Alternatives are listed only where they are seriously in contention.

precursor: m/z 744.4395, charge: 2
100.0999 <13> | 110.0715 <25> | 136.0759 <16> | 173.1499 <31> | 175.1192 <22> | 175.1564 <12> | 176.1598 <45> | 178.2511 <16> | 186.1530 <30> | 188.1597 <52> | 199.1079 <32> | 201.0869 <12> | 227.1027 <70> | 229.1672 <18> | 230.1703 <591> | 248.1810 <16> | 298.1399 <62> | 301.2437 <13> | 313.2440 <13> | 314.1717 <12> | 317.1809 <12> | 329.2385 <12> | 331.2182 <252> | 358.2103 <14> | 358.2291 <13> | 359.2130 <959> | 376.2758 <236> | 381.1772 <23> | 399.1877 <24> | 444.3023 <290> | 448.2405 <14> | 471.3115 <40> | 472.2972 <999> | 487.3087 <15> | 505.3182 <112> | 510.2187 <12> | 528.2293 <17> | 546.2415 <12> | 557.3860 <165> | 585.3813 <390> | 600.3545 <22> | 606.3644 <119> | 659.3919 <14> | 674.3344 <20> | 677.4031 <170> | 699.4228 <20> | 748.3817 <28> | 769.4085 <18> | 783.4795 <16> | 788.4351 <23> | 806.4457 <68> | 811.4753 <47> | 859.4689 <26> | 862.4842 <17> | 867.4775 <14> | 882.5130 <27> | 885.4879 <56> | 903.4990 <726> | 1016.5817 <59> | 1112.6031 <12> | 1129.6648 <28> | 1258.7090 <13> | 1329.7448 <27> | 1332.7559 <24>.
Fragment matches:
- 376.28: y1+
- 505.32: y2+
- 606.36: y3+
- 677.40: y4+
- 806.45: y5+
- 903.50: y6+
- 1016.58: y7+
- 1129.66: y8+
- 359.21: b1+
- 472.30: b2+
- 585.38: b3+
- 811.48: b5+
- 882.51: b6+
- 1112.60: b8+
- 487.31: y2-H2O+
- 659.39: y4-H2O+
- 788.44: y5-H2O+
- 885.49: y6-H2O+
- 331.22: a1+
- 444.30: a2+
- 557.39: a3+
- 783.48: a5+
- 199.11: PE-CO internal
- 201.09: EA internal
- 227.10: PE internal
- 298.14: PEA internal
- 399.19: PEAT internal
- 528.23: PEATE internal
- 230.17: cleaved tag
Call: [+229.1629]-ELIPEATEK[+229.1629] [very high]
Modified residues: a TMT 6/10/11-plex tag on the N-terminus and a TMT 6/10/11-plex tag on K9
Elemental formula: C61[13C]8H116N12[15N]2O21
Matched intensity: 89%
Bonds covered: 8 of 8
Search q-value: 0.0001
Source protein: Liver carboxylesterase 1 (CES1, P23141)
Organism: Homo sapiens
Neutral mass: 1486.864 Da
Residues whose order the peaks leave open: none

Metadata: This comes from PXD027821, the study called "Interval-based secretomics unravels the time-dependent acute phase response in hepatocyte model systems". The sample was sourced from Homo sapiens. The protease used was trypsin. The peptides were measured on Q Exactive.